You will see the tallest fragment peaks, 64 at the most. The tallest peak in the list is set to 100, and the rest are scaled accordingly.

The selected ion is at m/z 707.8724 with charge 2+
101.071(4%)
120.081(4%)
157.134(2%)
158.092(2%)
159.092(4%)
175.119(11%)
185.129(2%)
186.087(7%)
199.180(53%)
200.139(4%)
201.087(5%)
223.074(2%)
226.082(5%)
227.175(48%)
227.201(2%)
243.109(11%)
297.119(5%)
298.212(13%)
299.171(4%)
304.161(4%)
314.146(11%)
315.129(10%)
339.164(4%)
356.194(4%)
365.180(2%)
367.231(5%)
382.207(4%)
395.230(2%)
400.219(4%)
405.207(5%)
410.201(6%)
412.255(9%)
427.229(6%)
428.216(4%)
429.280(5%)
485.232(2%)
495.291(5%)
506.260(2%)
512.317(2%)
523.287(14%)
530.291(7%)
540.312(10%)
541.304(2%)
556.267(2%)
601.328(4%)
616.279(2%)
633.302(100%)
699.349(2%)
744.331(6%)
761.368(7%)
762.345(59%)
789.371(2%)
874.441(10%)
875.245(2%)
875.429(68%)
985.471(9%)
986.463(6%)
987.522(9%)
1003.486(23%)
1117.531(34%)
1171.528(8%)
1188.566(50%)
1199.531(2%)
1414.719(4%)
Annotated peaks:
- y(1), 175.119
- y(2), 304.161
- y(3), 405.207
- y(5), 633.302
- y(6), 762.345
- y(7), 875.429
- y(8), 1003.486
- y(9), 1117.531
- y(10), 1188.566
- b(2), 227.175
- b(3), 298.212
- b(4), 412.255
- b(5), 540.312
- y(1)-NH3, 158.092
- y(5)-NH3, 616.279
- y(6)-H2O, 744.331
- y(8)-H2O, 985.471
- y(8)-NH3, 986.463
- b(4)-NH3, 395.230
- b(5)-NH3, 523.287
- a(2), 199.180
- a(5), 512.317
- int LA-CO, 157.134
- int LA, 185.129
- int AN, 186.087
- int NQ, 243.109
- int LAN, 299.171
- int ANQ, 314.146
- int NQL, 356.194
- int LANQ, 427.229
- int NQLE, 485.232
- Imm-Q, 101.071
Candidates:
1. LLANQLEPMTER, 99%
Modified residues: none; Calculated mass: 1413.7286 Da; Observed mass: 1413.730 Da

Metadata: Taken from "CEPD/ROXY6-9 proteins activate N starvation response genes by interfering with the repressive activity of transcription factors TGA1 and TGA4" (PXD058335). The sample originates from Arabidopsis thaliana. The sample: strain: Col-0; material: root; treatment: biotin 150 µM, 1 h; extract: streptavidin pull-down of biotinylated proteins. Cleaved with trypsin. Analysis was carried out on Q Exactive HF. The peak lists were processed by MaxQuant, which moves fragments of known charge to their 1+ m/z.